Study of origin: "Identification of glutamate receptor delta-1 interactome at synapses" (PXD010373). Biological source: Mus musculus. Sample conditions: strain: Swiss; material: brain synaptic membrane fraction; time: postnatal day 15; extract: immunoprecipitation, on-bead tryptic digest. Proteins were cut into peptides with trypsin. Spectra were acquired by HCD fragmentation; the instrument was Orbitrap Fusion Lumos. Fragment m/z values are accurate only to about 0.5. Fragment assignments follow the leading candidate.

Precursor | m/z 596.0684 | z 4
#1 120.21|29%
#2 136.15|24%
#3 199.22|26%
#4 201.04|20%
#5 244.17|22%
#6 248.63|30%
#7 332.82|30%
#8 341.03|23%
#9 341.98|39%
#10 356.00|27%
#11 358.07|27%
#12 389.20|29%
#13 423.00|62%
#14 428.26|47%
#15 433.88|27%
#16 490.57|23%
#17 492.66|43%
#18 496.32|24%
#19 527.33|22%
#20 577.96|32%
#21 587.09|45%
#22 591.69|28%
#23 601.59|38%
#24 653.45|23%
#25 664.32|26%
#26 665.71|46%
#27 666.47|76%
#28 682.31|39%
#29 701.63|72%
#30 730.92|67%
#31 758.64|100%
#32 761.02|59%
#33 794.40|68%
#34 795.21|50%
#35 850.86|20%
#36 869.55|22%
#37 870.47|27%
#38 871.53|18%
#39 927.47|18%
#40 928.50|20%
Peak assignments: {"y3 2+": 201.04, "y7 2+": 423.00, "y11 2+": 665.71, "y12 2+": 701.63, "y13 2+": 758.64, "y14 2+": 794.40, "y15 2+": 850.86, "b4": 496.32, "b4 2+": 248.63, "b6": 682.31, "b6 2+": 341.98, "b8 2+": 433.88, "b6-H2O": 664.32, "y10 2+ or y5": 601.59, "p-H2O 4+": 591.69}
Possible sequences:
1. RHSDVSLANAELEDSRISLLR | confident
Modified residues: none
Monoisotopic mass: 2380.2459 Da
Intensity explained: 44%
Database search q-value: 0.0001
Neutral mass: 2380.244 Da
Stretches of unproven order: R1-D4, V5-S6, E11-D14, S15-S18, L19-R21